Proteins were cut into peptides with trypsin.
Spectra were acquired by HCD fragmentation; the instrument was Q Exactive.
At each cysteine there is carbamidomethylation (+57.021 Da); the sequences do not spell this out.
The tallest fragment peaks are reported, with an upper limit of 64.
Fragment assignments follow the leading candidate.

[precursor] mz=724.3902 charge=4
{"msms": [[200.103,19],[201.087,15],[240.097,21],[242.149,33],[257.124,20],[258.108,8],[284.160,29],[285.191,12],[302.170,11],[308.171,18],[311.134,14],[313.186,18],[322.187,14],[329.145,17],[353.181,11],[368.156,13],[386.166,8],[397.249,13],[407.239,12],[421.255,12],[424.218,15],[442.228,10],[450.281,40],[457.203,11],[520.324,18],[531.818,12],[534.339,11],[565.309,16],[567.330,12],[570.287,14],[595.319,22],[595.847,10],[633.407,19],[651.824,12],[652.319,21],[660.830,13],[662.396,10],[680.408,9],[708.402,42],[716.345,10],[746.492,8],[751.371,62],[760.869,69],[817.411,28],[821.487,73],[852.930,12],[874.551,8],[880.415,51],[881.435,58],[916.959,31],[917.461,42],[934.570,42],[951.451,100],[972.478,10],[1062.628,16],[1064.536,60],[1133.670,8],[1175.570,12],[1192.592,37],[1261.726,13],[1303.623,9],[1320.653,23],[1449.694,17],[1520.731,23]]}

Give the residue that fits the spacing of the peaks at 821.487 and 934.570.
Observed 113.083, residue mass 113.084, matched to leucine or isoleucine (L/I).

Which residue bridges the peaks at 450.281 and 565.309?
The spacing comes out at 115.028. That corresponds to aspartate (D), residue mass 115.027.

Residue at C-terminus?
The residue is arginine (R).

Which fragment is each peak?
y2+ +FR at 322.187, y3+ +K at 450.281, y4+ +D at 565.309, y6+ +GE at 751.371, y7+ +E at 880.415, y8+ +A at 951.451, y9+ +L at 1064.536, y10+ +Q at 1192.592, y11+ +Q at 1320.653, y11++ at 660.830, y12+ +E at 1449.694, y13+ +A at 1520.731, y13++ at 760.869, y14++ +I at 817.411, y15++ +A at 852.930, y16++ +G at 881.435, y17++ +A at 916.959, b3+ +STL at 302.170, b6+ +VGH at 595.319, b7+ +L at 708.402, b8+ +L at 821.487, b9+ +L at 934.570, b10+ +Q at 1062.628, b10++ at 531.818, b11+ +A at 1133.670, b12++ +G at 595.847, b13+ +A at 1261.726, y10-NH3+ at 1175.570, y11-NH3+ at 1303.623, y11-H2O++ at 651.824, y11-NH3++ at 652.319, y12-H2O++ at 716.345, y18-NH3++ at 972.478, b3-H2O+ at 284.160, a7+ at 680.408, internal QA at 200.103, internal AE at 201.087, internal EQ-H2O at 240.097, internal LQ at 242.149, internal QQ at 257.124, internal EQ at 258.108, internal GHL at 308.171, internal AEQ-H2O at 311.134, internal LQA at 313.186, internal AEQ at 329.145, internal EQQ-H2O at 368.156, internal EQQ at 386.166, internal LVGH at 407.239, internal GHLL at 421.255, internal IAEQ at 442.228, internal AEQQ at 457.203, y17++ isotope at 917.461

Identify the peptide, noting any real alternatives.
STLVGHLLLQAGAIAEQQLAEGEDKFR [99%]

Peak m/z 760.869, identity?
The peak at m/z 760.869 comes from y13++, that is, the last 13 residues (AEQQLAEGEDKFR), charge 2+.

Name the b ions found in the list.
b3, b6, b7, b8, b9, b10, b11, b12 and b13.

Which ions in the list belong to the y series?
y2, y3, y4, y6, y7, y8, y9, y10, y11, y12, y13, y14, y15, y16 and y17.